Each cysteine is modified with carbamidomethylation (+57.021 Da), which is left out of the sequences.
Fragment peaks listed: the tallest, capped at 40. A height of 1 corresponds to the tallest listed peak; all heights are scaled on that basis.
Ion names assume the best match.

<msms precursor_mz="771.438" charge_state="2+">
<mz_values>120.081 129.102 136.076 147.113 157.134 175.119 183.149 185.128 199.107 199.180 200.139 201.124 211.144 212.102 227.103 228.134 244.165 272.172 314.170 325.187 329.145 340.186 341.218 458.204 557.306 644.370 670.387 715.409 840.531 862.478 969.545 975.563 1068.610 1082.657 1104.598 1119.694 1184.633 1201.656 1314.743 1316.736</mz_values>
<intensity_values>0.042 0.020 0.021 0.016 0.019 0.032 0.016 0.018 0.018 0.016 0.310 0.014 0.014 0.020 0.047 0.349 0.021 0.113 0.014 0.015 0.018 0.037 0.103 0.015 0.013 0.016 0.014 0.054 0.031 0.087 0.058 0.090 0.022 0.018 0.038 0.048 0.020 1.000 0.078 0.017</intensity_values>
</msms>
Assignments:
175.119	y1
644.370	y5
715.409	y6
862.478	y7
975.563	y8
1104.598	y9
1201.656	y10
1314.743	y11
228.134	b2
341.218	b3
1184.633	y10-NH3
200.139	a2
183.149	int. IP-CO
199.107	int. PE-CO
211.144	int. IP
227.103	int. PE
340.186	int. IPE
120.081	Imm-F
Proposed sequence: NIIPELFAENLIR (prob. 99%)
PTMs: none
Calculated monoisotopic mass: 1540.8613 Da
Share of listed intensity explained: 81%
Backbone bonds with an ion: 8 of 12
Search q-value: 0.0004
Precursor neutral mass: 1540.861 Da
Stretches of unproven order: N1-I2, E9-I12

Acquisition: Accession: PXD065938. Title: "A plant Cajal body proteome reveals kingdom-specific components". Material from Nicotiana benthamiana was analysed. Conditions of this sample: material: leaf nuclear fractions and isolated Cajal bodies; extract: fluorescence-activated sorted nuclei and particles, crosslink reversed; method: label-free, Orbitrap Exploris 480, top20 HCD; pooled peak list. Protein digestion was performed with trypsin. Fragments with a clear isotope pattern were recalculated as singly charged ions.